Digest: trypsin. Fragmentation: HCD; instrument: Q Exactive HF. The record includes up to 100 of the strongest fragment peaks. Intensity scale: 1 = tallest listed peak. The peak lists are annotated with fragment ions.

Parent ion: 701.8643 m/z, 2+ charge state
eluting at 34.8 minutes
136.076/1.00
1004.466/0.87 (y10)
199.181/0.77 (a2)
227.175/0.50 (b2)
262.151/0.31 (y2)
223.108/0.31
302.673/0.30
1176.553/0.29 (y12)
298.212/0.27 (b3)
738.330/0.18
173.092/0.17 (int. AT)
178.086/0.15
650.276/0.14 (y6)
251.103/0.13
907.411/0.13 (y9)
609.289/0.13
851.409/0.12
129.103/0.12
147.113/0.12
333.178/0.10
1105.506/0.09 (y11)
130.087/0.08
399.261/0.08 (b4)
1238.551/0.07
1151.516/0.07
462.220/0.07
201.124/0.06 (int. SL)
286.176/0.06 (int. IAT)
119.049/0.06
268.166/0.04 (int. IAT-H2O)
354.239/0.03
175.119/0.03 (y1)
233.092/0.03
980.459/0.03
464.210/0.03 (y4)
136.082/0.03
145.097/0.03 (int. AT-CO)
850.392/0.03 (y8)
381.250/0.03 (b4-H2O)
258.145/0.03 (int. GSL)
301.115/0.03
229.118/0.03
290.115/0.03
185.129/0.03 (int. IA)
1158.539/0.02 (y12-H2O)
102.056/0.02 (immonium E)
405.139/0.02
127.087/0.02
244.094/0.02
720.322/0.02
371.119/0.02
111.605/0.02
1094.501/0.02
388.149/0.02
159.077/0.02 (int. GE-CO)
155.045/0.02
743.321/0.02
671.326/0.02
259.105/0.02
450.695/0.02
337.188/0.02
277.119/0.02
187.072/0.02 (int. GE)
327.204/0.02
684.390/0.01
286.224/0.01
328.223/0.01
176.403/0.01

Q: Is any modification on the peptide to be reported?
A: No, none.

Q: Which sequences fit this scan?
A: IIATPGSLGESDSR (prob. 99%)